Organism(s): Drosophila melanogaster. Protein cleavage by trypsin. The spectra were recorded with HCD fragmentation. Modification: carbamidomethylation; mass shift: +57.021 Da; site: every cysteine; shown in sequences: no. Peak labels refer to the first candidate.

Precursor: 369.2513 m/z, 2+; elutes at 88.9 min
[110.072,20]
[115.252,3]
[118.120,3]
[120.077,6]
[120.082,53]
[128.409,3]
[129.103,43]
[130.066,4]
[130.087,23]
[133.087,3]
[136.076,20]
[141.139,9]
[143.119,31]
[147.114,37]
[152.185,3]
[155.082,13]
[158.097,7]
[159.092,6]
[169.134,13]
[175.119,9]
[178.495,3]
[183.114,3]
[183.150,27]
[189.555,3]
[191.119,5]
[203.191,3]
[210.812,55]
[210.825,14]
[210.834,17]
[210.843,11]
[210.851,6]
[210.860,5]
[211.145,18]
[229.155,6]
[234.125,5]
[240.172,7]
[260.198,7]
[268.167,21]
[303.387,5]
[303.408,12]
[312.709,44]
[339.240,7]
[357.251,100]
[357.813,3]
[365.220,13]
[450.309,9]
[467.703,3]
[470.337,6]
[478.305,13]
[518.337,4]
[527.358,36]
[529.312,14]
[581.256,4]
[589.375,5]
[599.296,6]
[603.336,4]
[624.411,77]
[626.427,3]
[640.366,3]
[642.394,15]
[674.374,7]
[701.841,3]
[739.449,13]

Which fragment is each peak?
y1-H2O = 129.103; y1-NH3 = 130.087; y1 = 147.114; internal PG = 155.082; a2 = 183.150; b2 = 211.145; a3 = 240.172; y2 = 260.198; b3 = 268.167; y6++ = 312.709; y3-H2O = 339.240; y3 = 357.251; internal PGIP = 365.220; a5 = 450.309; y4 = 470.337; b5 = 478.305; y5 = 527.358; y6 = 624.411

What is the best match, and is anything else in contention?
IPGIPLK [very high]